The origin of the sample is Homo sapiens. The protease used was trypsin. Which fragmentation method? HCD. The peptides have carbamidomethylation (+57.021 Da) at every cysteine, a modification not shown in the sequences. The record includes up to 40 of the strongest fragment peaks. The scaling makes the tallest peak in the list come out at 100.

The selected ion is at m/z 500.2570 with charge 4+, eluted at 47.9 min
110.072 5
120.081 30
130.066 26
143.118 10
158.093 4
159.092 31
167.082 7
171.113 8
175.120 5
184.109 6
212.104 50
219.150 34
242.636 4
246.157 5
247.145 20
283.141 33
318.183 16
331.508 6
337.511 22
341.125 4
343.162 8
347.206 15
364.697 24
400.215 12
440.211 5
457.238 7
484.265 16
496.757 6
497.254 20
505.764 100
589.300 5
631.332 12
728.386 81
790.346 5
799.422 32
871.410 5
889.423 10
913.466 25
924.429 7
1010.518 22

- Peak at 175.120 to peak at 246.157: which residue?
  Measured gap 71.037 versus residue mass 71.037: a match to alanine (A).

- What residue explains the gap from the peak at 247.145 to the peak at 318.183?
  Gap of 71.038 observed, consistent with residue mass 71.037 for alanine (A).

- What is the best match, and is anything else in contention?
  1. FVAVGDWGGVPNAPFHTAR [confident, 99%]

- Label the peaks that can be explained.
  y(9) 2+ 505.76, y(6) 728.39, internal PN 212.10, a(2) 219.15, internal PNA 283.14, y(7) 799.42, imm. W 159.09, imm. F 120.08, y(8) 913.47, y(6) 2+ 364.70, y(9) 1010.52, y(9) 3+ 337.51, y(9)-NH3 2+ 497.25, b(2) 247.15, y(4) 484.27, b(3) 318.18, y(3) 347.21, y(5) 631.33, y(7) 2+ 400.22, internal VA-CO 143.12, b(9) 889.42, internal AVGD 343.16, internal VA 171.11, y(8) 2+ 457.24, internal PN-CO 184.11, y(9)-H2O 2+ 496.76, y(1) 175.12, imm. H 110.07, y(2) 246.16, b(6) 589.30, b(9)-H2O 871.41, y(1)-NH3 158.09, y(4) 2+ 242.64